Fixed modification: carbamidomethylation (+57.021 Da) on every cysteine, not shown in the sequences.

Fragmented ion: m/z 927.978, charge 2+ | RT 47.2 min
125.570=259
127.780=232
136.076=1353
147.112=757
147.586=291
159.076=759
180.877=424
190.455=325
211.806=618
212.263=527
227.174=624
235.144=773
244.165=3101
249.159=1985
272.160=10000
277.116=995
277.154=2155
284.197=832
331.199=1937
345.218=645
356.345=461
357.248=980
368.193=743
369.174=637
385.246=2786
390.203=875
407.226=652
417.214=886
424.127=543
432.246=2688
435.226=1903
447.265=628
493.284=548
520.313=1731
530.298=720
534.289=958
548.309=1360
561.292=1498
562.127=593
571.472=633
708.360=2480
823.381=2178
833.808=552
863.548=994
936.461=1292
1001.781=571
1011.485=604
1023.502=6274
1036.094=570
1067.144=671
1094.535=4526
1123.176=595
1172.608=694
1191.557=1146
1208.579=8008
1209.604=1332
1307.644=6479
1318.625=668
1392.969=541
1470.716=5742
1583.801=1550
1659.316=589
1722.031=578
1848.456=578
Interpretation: TGILYVNASLDFETSPK
Confidence in the match: 0.99
Competing matches: none in contention
Elemental formula: C84H131N19O28
Theoretical neutral mass: 1853.9411 Da
Intensity explained: 76%
Cleavages seen: 15 of 16
Residues whose order the peaks leave open: T1-G2
Assignments:
imm Y	136.076
y1	147.112
b2	159.076
internal IL	227.174
y2	244.165
internal LY-CO	249.159
b3	272.160
internal FE	277.116
internal LY	277.154
internal GIL	284.197
y3	331.199
a4	357.248
b4	385.246
y4	432.246
a5	520.313
b5-H2O	530.298
b5	548.309
y5	561.292
y6	708.360
y7	823.381
y8	936.461
y9	1023.502
y10	1094.535
y11-NH3	1191.557
y11	1208.579
y12	1307.644
y13	1470.716
y14	1583.801

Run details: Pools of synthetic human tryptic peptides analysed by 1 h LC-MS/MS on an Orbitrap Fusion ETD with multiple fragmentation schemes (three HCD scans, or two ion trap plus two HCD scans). Conditions of this sample: run type: standard. The spectra were recorded with HCD fragmentation. No biological sample was used; the peptides were synthesised.